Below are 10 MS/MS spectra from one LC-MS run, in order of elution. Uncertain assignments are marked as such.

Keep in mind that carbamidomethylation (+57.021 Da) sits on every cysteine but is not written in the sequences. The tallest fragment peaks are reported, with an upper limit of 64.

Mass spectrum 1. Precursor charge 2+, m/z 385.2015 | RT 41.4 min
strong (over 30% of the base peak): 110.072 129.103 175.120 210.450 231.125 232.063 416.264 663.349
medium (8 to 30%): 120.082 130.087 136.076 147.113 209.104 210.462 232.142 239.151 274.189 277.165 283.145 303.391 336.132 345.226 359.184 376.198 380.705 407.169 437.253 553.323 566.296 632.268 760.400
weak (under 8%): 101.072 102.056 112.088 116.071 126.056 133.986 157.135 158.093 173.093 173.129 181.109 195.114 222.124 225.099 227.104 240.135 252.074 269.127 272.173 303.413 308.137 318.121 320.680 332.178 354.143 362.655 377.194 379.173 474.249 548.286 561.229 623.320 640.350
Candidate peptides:
  ESHAIGR	0.99
Monoisotopic mass: 768.3879 Da | Order not fixed by the main ion series: none
Peak assignments:
175.120: y1
232.142: y2
345.226: y3
416.264: y4
553.323: y5
277.165: y5(2+)
640.350: y6
320.680: y6(2+)
354.143: b3
158.093: y1-NH3
336.132: b3-H2O
407.169: b4-H2O
102.056: a1
376.198: p-H2O(2+)
110.072: Imm-H
112.088: Imm-R-NH3

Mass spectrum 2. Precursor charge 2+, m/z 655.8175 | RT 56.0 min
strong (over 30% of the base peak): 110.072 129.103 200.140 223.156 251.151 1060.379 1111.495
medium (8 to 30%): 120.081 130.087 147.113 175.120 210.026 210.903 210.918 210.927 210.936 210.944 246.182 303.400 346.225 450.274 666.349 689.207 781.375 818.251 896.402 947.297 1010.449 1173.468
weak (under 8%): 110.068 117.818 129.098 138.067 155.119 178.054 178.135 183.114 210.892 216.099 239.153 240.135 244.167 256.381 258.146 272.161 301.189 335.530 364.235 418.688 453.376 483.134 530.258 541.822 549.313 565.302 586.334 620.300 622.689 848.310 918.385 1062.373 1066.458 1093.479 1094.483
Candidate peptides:
  AKTNN[Deamidated]DTDGFVK	0.98
Monoisotopic mass: 1309.6150 Da | Order not fixed by the main ion series: none
Peak assignments:
147.113: y1
246.182: y2
450.274: y4
565.302: y5
666.349: y6
781.375: y7
896.402: y8
1010.449: y9
1111.495: y10
620.300: y11(2+)
200.140: b2
301.189: b3
530.258: b5
918.385: b9
129.103: y1-H2O
130.087: y1-NH3
1093.479: y10-H2O
183.114: b2-NH3
120.081: Imm-F
1094.483: y10-H2O 13C

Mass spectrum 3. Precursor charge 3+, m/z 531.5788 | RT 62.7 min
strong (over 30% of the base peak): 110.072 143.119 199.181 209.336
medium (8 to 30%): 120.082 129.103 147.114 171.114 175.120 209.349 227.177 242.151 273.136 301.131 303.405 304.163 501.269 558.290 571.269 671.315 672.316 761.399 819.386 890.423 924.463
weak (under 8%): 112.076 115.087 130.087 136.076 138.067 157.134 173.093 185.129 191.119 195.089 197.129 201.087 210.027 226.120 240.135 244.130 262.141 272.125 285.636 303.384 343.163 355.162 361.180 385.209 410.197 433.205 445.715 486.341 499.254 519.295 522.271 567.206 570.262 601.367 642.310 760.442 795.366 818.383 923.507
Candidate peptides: none found

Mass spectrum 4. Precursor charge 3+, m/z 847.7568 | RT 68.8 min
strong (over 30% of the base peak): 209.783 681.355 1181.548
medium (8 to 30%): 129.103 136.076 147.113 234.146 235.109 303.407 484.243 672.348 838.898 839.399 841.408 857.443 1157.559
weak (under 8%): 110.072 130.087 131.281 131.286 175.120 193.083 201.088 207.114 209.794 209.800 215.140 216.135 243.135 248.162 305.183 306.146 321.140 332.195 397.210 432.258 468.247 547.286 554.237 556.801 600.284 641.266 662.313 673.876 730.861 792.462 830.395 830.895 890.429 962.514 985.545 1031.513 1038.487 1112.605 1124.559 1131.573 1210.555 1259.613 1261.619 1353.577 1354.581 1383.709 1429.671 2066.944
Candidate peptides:
  ERTEPLDAGSTPSSPPTKPVTAQSS with an M+1 precursor	0.60
  something unlisted	0.40
Peak assignments:
193.083: y2
321.140: y3
1112.605: y11
556.801: y11(2+)
1383.709: y14
841.408: b7
1157.559: b11
1038.487: b10-H2O
662.313: b13-H2O(2+)

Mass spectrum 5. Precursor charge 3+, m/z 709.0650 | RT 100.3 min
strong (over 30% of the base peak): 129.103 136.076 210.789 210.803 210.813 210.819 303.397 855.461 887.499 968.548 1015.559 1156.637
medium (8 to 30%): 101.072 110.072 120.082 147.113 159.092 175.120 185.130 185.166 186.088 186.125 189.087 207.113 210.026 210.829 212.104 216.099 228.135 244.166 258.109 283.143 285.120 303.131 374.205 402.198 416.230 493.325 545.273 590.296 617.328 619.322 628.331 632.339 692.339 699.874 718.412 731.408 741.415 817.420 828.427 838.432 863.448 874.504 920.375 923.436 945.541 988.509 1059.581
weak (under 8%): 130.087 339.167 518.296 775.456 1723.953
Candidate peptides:
  KGLVDDLNLPNAGVTVQKDK with an M+1 precursor	0.99
Monoisotopic mass: 2123.1586 Da | Order not fixed by the main ion series: K1-G2, L3-D6, G13-V14, T15-V16, Q17-D19
Peak assignments:
147.113: y1
518.296: y4
718.412: y6
874.504: y8
945.541: y9
1059.581: y10
1156.637: y11
186.125: b2
628.331: b6
741.415: b7
855.461: b8
968.548: b9
129.103: y1-H2O
130.087: y1-NH3
838.432: b8-NH3
617.328: b12-NH3(2+)
228.135: AGV internal
283.143: PNA internal
101.072: Imm-Q

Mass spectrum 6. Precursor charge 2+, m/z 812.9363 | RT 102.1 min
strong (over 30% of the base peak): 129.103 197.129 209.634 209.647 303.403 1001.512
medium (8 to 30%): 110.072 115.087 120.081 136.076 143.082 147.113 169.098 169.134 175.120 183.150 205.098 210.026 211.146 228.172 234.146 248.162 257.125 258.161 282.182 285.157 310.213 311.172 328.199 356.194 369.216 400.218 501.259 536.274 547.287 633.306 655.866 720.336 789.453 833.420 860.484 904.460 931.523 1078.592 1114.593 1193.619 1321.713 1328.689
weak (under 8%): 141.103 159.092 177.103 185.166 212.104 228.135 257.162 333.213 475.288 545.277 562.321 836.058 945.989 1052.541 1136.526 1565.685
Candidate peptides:
  GFVKDFAAGGISAAVSK	0.90
Monoisotopic mass: 1623.8621 Da | Order not fixed by the main ion series: G1-F2, G9-I11
Peak assignments:
147.113: y1
234.146: y2
333.213: y3
475.288: y5
562.321: y6
789.453: y9
860.484: y10
931.523: y11
1078.592: y12
1193.619: y13
1321.713: y14
205.098: b2
547.287: b5
129.103: y1-H2O
177.103: a2
120.081: Imm-F

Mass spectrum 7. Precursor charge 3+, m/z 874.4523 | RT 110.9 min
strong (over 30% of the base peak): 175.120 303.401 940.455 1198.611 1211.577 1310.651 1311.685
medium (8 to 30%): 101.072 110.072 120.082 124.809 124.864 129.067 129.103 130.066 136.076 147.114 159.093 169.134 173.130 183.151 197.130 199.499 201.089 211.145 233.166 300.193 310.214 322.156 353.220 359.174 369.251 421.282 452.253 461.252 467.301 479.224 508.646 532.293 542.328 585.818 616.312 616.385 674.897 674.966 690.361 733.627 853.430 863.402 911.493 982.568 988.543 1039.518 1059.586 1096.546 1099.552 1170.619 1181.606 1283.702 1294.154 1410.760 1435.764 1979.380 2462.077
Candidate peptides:
  AELLNDRTEGVIVN[Deamidated]GVSYSAAWQK	0.90
Monoisotopic mass: 2620.3133 Da | Order not fixed by the main ion series: A1-E2, L3-G10, S19-A20, W22-Q23
Peak assignments:
147.114: y1
461.252: y3
532.293: y4
690.361: y6
853.430: y7
940.455: y8
1039.518: y9
1096.546: y10
1211.577: y11
1310.651: y12
201.089: b2
1099.552: b10
1198.611: b11
1311.685: b12
1410.760: b13
129.103: y1-H2O
1181.606: b11-NH3
1170.619: a11
1283.702: a12
369.251: GVIV internal
101.072: Imm-Q
136.076: Imm-Y
159.093: Imm-W

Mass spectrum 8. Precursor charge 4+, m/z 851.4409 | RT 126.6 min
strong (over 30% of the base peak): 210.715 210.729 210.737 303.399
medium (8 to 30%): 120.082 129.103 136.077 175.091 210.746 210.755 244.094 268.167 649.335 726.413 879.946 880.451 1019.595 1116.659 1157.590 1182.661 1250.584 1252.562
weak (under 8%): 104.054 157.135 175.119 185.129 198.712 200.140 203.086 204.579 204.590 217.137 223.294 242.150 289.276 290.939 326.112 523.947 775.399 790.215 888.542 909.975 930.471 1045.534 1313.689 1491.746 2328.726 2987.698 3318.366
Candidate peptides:
  IKIQENPPVYMIDTPGILQPSIKDDEMGMK with an M+2 precursor	0.90
Monoisotopic mass: 3399.7128 Da | Order not fixed by the main ion series: I1-N6, P7-V9, I12-D13, P15-Q19, P20-K30
Peak assignments:
1250.584: y11
879.946: y16(2+)
930.471: y17(2+)
726.413: b6
1019.595: b9
1182.661: b10
1313.689: b11
129.103: y1-H2O
104.054: Imm-M
136.077: Imm-Y
880.451: y16(2+) 13C

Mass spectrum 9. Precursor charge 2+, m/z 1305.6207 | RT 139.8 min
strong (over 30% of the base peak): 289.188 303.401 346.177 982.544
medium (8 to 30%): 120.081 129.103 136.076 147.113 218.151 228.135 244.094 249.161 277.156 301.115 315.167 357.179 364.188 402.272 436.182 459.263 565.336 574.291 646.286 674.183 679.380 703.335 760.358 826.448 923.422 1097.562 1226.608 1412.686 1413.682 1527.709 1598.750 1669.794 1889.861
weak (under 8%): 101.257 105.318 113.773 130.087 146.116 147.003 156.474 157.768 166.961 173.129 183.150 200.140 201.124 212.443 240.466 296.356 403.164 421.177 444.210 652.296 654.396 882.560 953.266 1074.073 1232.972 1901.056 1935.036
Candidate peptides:
  IYSINEGYAADWEDGVFNYIAAK with an M+1 precursor	0.95
Monoisotopic mass: 2608.2122 Da | Order not fixed by the main ion series: I1-Y2, I4-E6, G7-Y8, G15-V16
Peak assignments:
147.113: y1
218.151: y2
289.188: y3
402.272: y4
565.336: y5
679.380: y6
826.448: y7
982.544: y9
1097.562: y10
1226.608: y11
1412.686: y12
1527.709: y13
1598.750: y14
1669.794: y15
1889.861: y17
277.156: b2
364.188: b3
129.103: y1-H2O
130.087: y1-NH3
200.140: y2-H2O
201.124: y2-NH3
346.177: b3-H2O
459.263: b4-H2O
574.291: b5-NH3
703.335: b6-NH3
760.358: b7-NH3
923.422: b8-NH3
249.161: a2
228.135: IN internal
244.094: NE internal
301.115: NEG internal
315.167: SIN internal
357.179: INE internal
444.210: SINE internal
120.081: Imm-F
136.076: Imm-Y
1413.682: y12 13C

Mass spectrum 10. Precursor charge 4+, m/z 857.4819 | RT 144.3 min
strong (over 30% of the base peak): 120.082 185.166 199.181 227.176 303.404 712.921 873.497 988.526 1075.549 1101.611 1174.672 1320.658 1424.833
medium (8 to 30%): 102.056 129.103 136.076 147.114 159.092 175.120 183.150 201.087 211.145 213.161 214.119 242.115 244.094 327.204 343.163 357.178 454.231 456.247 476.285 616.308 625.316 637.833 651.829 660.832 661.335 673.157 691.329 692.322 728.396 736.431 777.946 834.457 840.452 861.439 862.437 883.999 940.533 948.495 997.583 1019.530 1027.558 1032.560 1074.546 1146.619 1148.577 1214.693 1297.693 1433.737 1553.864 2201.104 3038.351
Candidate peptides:
  LVEQHNLNAETAIILVNEPILLDHFLSITR with an M+1 precursor	0.99
Monoisotopic mass: 3424.8718 Da | Order not fixed by the main ion series: L1-V2, E3-L7, V16-N17, P19-I20, H24-L26, S27-T29
Peak assignments:
175.120: y1
476.285: y4
873.497: y7
988.526: y8
1101.611: y9
1214.693: y10
1424.833: y12
712.921: y12(2+)
1553.864: y13
883.999: y15(2+)
940.533: y16(2+)
213.161: b2
834.457: b7
948.495: b8
1019.530: b9
1148.577: b10
625.316: b11(2+)
1320.658: b12
660.832: b12(2+)
1433.737: b13
616.308: b11-H2O(2+)
651.829: b12-H2O(2+)
185.166: a2
183.150: PI-CO internal
199.181: II-CO internal
201.087: AE internal
211.145: PI internal
214.119: VN internal
227.176: II internal
244.094: NE internal
327.204: LVN internal
343.163: VNE internal
357.178: VEQ internal
454.231: NEPI internal
456.247: LVNE internal
102.056: Imm-E
120.082: Imm-F
661.335: b12(2+) 13C

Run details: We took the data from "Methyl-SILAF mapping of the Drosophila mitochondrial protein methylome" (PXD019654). Sample source (organism): Drosophila melanogaster. Proteins were cut into peptides with trypsin. Fragmentation technique: HCD.